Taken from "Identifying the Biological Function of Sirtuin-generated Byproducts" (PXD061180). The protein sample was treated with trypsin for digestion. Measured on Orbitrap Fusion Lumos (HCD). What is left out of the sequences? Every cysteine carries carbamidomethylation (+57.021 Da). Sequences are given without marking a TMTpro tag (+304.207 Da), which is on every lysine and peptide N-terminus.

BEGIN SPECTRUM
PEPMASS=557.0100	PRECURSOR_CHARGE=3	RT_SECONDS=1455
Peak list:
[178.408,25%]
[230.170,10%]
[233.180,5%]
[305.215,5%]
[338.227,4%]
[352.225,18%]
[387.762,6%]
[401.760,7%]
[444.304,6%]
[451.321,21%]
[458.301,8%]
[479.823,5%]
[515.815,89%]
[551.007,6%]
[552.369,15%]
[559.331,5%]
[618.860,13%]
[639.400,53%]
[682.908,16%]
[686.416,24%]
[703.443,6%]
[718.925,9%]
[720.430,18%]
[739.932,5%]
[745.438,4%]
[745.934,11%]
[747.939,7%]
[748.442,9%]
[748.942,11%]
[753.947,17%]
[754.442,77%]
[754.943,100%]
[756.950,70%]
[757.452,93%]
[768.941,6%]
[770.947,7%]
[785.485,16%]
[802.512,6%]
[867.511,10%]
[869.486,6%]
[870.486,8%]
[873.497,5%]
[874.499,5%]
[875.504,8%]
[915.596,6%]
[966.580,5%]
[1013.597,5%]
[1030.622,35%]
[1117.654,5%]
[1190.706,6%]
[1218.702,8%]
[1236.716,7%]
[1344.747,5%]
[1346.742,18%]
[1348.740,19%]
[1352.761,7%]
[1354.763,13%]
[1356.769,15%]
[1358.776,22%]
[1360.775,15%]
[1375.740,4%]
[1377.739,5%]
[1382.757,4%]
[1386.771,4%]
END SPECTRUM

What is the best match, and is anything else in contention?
{"RLEVLDSTK": 0.99}

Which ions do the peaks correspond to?
451.321 (y1), 552.369 (y2), 639.400 (y3), 867.511 (y5), 966.580 (y6), 703.443 (b3), 352.225 (b3 2+), 802.512 (b4), 401.760 (b4 2+), 915.596 (b5), 458.301 (b5 2+), 1030.622 (b6), 515.815 (b6 2+), 1117.654 (b7), 559.331 (b7 2+), 1218.702 (b8), 1190.706 (y8-H2O), 686.416 (b3-NH3), 785.485 (b4-NH3), 1013.597 (b6-NH3), 551.007 (precursor-H2O 3+), 305.215 (tag ion)

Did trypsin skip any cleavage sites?
After R1; 1 in total.

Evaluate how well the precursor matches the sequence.
Theory gives m/z 557.0095; the error is then +0.9 ppm.

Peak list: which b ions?
b3, b4, b5, b6, b7 and b8.